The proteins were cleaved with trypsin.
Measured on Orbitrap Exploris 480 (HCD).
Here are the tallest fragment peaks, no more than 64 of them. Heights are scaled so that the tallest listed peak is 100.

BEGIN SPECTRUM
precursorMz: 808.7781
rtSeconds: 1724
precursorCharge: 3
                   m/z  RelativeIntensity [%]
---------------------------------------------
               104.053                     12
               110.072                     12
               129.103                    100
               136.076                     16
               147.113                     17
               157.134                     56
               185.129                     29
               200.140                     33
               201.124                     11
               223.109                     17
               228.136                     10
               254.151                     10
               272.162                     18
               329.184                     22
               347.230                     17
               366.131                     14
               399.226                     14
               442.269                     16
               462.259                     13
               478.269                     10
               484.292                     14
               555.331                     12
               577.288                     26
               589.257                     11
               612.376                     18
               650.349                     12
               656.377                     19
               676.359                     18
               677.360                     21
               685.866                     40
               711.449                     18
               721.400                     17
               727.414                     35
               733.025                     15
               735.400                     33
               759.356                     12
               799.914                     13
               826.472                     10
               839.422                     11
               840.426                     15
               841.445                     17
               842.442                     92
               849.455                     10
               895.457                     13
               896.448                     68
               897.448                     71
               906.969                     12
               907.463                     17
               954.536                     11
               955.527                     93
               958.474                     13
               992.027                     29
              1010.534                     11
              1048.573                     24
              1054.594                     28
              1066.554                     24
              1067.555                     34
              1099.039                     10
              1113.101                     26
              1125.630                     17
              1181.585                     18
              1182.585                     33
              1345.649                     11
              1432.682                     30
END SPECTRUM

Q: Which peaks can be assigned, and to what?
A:
mz,ion
147.113,y(1) +K
347.230,y(3) +SL
484.292,y(4) +H
555.331,y(5) +A
656.377,y(6) +T
727.414,y(7) +A
842.442,y(8) +D
955.527,y(9) +L
478.269,y(9)++
1054.594,y(10) +V
1125.630,y(11) +A
906.969,y(17)++
992.027,y(19)++ +GL
1048.573,y(20)++ +L
1113.101,y(21)++ +E
200.140,b(2) +AK
329.184,b(3) +E
442.269,b(4) +L
612.376,b(6) +GL
711.449,b(7) +V
826.472,b(8) +D
650.349,b(12)++
685.866,b(13)++ +A
735.400,b(14)++ +V
849.455,b(16)++ +LD
129.103,y(1)-H2O
677.360,b(13)-NH3++
201.124,int(SL)
254.151,int(TAV-H2O)
272.162,int(TAV)
399.226,int(AVLD)
110.072,immonium H
907.463,y(17)++ iso1

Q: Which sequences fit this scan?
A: AKELGLVDKDETAVLDATAHSLK (firm)

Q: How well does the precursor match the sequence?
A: By calculation the m/z is 808.7709, which means an error of +8.9 ppm.